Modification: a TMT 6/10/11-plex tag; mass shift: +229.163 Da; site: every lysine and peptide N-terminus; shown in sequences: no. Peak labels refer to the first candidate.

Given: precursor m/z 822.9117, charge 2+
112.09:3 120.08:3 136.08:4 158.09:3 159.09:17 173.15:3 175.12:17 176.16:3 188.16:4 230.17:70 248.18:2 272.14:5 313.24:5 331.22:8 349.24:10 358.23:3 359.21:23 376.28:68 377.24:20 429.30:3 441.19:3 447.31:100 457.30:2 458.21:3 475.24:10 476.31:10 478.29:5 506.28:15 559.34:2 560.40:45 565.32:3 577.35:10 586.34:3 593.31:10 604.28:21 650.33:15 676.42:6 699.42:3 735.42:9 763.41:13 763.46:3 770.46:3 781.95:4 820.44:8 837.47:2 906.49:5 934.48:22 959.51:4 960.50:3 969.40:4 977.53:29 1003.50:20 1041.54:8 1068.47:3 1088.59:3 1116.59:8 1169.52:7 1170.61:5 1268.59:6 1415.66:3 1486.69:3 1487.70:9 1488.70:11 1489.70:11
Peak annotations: y1+ (175.12), y3+ (475.24), y4+ (604.28), y7+ (969.40), y8+ (1068.47), y9+ (1169.52), y10+ (1268.59), b1+ (377.24), b2+ (476.31), b3+ (577.35), b4+ (676.42), b5+ (763.46), b7+ (1041.54), y1-NH3+ (158.09), y2-NH3+ (272.14), y3-NH3+ (458.21), b3-H2O+ (559.34), a1+ (349.24), immonium R-NH3 (112.09), immonium F (120.08), immonium Y (136.08), immonium W (159.09), intact tag (230.17)
Putative peptide: FVTVSYDEWNR
Probability: 99%
Mods: only the fixed ones; Formula: C73[13C]4H110N17[15N]O22; Calculated monoisotopic mass: 1643.8147 Da; Intensity explained: 33%; Cleavages seen: 8 of 10; From protein: Glycogen debranching enzyme (AGL, A8BQB4); Position in protein: 1320-1330; Taxon: Equus caballus; Measured neutral mass: 1643.809 Da; Residues whose order the peaks leave open: Y6-D7, W9-N10

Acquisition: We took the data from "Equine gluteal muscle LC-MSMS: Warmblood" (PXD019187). Organism(s): Equus caballus. Experimental condition: strain: Warmblood; material: gluteus medius muscle; mixed groups: myofibrillar myopathy and control horses in one TMT10 set; extract: RIPA buffer protein extract, tryptic peptides. The enzyme used for digestion was trypsin. MS/MS acquired on Q Exactive HF.